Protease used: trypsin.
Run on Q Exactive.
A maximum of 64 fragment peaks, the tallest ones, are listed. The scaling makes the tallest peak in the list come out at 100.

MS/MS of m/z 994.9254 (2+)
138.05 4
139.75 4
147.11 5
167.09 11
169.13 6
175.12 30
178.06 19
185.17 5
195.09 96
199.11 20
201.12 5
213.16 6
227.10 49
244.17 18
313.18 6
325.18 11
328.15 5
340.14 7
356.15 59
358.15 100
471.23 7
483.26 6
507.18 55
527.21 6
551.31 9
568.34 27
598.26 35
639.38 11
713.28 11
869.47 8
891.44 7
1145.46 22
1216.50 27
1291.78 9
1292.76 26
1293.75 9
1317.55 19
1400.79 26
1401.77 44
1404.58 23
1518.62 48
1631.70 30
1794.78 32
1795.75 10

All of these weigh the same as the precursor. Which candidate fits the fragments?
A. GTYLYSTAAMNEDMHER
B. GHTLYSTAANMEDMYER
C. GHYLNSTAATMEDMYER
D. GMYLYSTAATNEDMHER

Final answer: C, GHYLNSTAATMEDMYER.

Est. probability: 99%
Matched peaks: 167.09 a2, 175.12 y1, 195.09 b2, 340.14 b3-H2O, 358.15 b3, 471.23 b4, 598.26 y4, 713.28 y5, 1145.46 y9, 1216.50 y10, 1317.55 y11, 1404.58 y12, 1518.62 y13, 1631.70 y14, 1794.78 y15